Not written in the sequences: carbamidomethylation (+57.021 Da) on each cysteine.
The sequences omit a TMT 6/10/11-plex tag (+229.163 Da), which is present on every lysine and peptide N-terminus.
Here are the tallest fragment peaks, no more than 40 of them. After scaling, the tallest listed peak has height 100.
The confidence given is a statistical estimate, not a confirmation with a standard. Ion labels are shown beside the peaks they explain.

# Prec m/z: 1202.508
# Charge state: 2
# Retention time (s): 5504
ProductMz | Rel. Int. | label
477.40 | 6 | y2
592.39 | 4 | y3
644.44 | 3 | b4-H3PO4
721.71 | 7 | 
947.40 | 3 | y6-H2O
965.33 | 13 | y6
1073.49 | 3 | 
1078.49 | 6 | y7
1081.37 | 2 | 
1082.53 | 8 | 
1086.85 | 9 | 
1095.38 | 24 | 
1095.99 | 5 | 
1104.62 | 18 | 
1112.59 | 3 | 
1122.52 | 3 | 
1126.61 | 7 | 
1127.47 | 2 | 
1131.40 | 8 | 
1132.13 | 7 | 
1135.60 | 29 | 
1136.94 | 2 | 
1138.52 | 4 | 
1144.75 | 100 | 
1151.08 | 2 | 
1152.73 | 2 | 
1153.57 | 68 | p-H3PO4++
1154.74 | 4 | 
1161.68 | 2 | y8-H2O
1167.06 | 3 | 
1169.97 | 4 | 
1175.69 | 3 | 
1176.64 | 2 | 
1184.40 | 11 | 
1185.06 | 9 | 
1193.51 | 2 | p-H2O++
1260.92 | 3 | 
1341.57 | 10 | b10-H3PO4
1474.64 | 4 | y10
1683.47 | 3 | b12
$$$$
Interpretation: ESS[Phospho]ESTNT[Phospho]TIEDEDTK
Conf.: very low
Other contenders: ES[Phospho]SESTNT[Phospho]TIEDEDTK [very low]; ESS[Phospho]ESTNTT[Phospho]IEDEDTK [very low]; ES[Phospho]SESTNTT[Phospho]IEDEDTK [very low]
Precursor neutral mass: 2403.001 Da

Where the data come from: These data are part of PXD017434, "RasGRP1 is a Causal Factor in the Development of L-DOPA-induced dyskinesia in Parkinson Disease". The sample material stems from Mus musculus. Conditions of this sample: material: striatum; treatment: L-DOPA; extract: phosphopeptide enrichment (Fe-NTA). The digesting enzyme was trypsin. Mass spectrometer Orbitrap Fusion, fragmentation CID. Expect fragment mass errors of up to 0.5 m/z.